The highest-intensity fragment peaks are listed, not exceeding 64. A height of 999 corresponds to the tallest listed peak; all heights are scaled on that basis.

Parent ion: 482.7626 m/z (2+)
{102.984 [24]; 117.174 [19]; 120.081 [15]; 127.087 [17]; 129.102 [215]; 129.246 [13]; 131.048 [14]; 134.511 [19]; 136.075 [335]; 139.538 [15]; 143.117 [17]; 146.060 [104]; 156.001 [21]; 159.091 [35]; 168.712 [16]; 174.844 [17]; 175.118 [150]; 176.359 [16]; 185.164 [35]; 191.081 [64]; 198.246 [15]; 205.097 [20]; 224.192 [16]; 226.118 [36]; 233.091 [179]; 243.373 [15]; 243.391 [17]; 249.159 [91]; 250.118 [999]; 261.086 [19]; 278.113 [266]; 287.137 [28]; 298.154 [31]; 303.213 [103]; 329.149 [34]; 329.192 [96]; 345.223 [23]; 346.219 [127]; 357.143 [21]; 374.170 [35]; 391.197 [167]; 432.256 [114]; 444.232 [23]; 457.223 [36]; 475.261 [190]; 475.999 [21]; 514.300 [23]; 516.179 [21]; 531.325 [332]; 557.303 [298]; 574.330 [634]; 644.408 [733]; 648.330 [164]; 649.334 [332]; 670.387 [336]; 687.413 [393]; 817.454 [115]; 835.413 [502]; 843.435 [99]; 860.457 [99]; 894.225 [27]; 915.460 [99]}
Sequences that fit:
1) NYIVEK(carb)R | probable
Mods: carbamylation on K6 | Elemental formula: C42H69N13O13 | Precursor error: -3.2 ppm | Matched intensity: 50% | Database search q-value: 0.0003 | Observed mass: 963.511 Da | Residues whose order the peaks leave open: N1-Y2
Explained peaks:
immonium Y 136.075
y1 175.118
a2 250.118
b2-NH3 261.086
b2 278.113
y2-NH3 329.192
y2 346.219
b3-NH3 374.170
b3 391.197
y3 475.261
y4-NH3 557.303
y4 574.330
y5-NH3 670.387
y5 687.413

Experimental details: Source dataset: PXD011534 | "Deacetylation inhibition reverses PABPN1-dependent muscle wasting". The origin of the sample is Mus musculus. Muscle protein reduced (DTT), alkylated (IAA), trypsin-digested; acetyl-lysine peptides enriched with PTMScan immunoaffinity beads, C18 cleanup; one-hour gradient on Q Exactive HF, technical duplicates. Experimental condition: genotype: PABPN1 knockdown (shRNA); extract: acetyl-lysine peptide enrichment. The proteins had been digested by trypsin.